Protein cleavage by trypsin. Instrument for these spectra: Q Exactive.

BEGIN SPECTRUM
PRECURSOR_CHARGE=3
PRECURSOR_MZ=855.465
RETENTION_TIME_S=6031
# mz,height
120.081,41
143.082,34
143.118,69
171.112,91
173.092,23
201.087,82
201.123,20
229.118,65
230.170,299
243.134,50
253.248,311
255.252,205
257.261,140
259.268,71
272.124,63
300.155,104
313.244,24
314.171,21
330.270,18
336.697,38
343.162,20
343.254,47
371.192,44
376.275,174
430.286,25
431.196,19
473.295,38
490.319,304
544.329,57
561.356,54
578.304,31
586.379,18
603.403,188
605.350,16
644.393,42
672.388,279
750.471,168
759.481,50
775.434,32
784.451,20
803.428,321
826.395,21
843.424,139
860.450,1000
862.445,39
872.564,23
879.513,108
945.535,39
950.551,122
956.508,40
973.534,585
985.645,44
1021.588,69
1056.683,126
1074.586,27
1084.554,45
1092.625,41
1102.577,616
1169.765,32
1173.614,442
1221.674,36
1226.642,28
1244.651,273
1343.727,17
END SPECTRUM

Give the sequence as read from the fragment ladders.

The precursor's neutral mass is 2563.373 Da, given m/z 855.465 and charge 3+.

y series, reading in from the C-terminus, initial value water plus a proton (19.018):
y1 376.275: +357.257 = K(+229.16)
y2 490.319: +114.044 = N
y3 603.403: +113.084 = L/I
y4 750.471: +147.068 = F
y5 879.513: +129.042 = E
y6 950.551: +71.038 = A
y7 1021.588: +71.037 = A
y8 1092.625: +71.037 = A
y9 1221.674: +129.049 = E
MH+ exceeds the last y ion by 1342.71, corresponding to a stretch of undetermined residues

b ladder (N-terminus first), start = proton (1.007):
b1 343.254: +342.247 = L/I with the terminal +229.16
b2 430.286: +87.032 = S
b3 544.329: +114.043 = N
b4 672.388: +128.059 = Q
b5 803.428: +131.040 = M
b6 860.450: +57.022 = G
b7 973.534: +113.084 = L/I
b8 1102.577: +129.043 = E
b9 1173.614: +71.037 = A
b10 1244.651: +71.037 = A
b11 1343.727: +99.076 = V

With a calculated mass of 2563.372 Da, (tmt)-LSNQMGLEAAVEAAAEFLNK(tmt) is the matched peptide. Telling L from I takes more than these masses.

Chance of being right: 99%
Ions assigned: 860.450 -> b6, 1102.577 -> b8, 973.534 -> b7, 1173.614 -> b9, 803.428 -> b5, 490.319 -> y2, 230.170 -> cleaved tag, 672.388 -> b4, 1244.651 -> b10, 603.403 -> y3, 376.275 -> y1, 750.471 -> y4, 843.424 -> b6-NH3, 950.551 -> y6, 879.513 -> y5, 300.155 -> int GLE, 171.112 -> int GL, 201.087 -> int EA, 1021.588 -> y7, 143.118 -> int GL-CO, 229.118 -> int VE, 272.124 -> int EAA, 544.329 -> b3, 243.134 -> int LE, 343.254 -> b1, 371.192 -> int GLEA, 644.393 -> a4, 1092.625 -> y8, 120.081 -> imm F, 956.508 -> b7-NH3, 945.535 -> a7, 473.295 -> y2-NH3, 1221.674 -> y9, 143.082 -> int AA, 775.434 -> a5, 1226.642 -> b10-H2O, 1074.586 -> a8, 430.286 -> b2, 173.092 -> int EA-CO, 314.171 -> int LEA, 343.162 -> int EAAA, 201.123 -> int VE-CO, 431.196 -> int MGLE, 586.379 -> y3-NH3, 1343.727 -> b11